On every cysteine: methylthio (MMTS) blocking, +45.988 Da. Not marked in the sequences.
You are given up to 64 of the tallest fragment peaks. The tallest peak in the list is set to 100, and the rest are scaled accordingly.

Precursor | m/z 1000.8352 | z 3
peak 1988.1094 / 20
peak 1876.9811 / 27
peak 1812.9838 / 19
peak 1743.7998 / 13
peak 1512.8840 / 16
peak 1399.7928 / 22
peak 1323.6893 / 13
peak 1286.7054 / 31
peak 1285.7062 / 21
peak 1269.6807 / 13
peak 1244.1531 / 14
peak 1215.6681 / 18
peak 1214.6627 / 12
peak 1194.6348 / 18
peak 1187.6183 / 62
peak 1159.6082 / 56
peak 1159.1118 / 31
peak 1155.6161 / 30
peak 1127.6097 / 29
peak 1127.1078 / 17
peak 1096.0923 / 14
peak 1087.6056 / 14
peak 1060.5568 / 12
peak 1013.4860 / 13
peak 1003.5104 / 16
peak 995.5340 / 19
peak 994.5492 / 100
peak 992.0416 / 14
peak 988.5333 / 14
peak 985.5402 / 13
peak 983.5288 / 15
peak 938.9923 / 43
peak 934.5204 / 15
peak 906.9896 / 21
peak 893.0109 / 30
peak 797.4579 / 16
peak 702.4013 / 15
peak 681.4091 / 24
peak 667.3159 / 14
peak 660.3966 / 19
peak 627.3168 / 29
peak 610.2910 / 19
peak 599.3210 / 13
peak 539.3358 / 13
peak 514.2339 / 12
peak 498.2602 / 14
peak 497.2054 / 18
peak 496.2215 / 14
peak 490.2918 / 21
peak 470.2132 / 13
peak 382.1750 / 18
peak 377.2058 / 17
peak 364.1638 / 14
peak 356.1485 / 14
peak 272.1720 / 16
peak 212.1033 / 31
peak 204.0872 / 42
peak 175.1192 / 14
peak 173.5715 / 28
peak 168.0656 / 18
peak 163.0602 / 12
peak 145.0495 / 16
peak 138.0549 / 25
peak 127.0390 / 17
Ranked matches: {"NPSTNLGPTLEPEEVVEHLM(ox)HGILTEK": "high"}
Theoretical neutral mass: 2999.4910 Da | Cleavages seen: 12 of 26 | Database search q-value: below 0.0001 | Protein: Estradiol 17-beta-dehydrogenase 11 (Hsd17b11, Q9EQ06) | Precursor neutral mass: 2999.484 Da | Residues the ladder does not order: N1-P2, S3-N5, P8-L10, P12-V16, H18-M20, G22-I23, T25-K27
Identified fragments: b2 = 212.1033, int EPE = 356.1485, y3 = 377.2058, b4-H2O = 382.1750, y4 = 490.2918, b5-H2O = 496.2215, b5-NH3 = 497.2054, b5 = 514.2339, a6 = 599.3210, b6-NH3 = 610.2910, b6 = 627.3168, y6 = 660.3966, b7-NH3 = 667.3159, y7 = 797.4579, y16-CH4SO++ = 906.9896, y16++ = 938.9923, b10 = 995.5340, y17++ = 1003.5104, y20-CH4SO++ = 1127.1078, y20-CH4SO++ isotope = 1127.6097, y21-CH4SO++ = 1155.6161, y20++ = 1159.1118, y20++ isotope = 1159.6082, y21++ = 1187.6183, y10 = 1194.6348, y22++ = 1244.1531, y11 = 1323.6893, y16 = 1876.9811

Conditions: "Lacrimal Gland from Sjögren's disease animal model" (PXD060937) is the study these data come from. Sample from Mus musculus. Sample conditions: material: lacrimal gland; strain: BALB/c; health: healthy control; time: 38 weeks of age; extract: urea lysate, S-Trap tryptic digest. Proteins were subjected to digestion with trypsin. Instrument: Orbitrap Fusion ETD, HCD.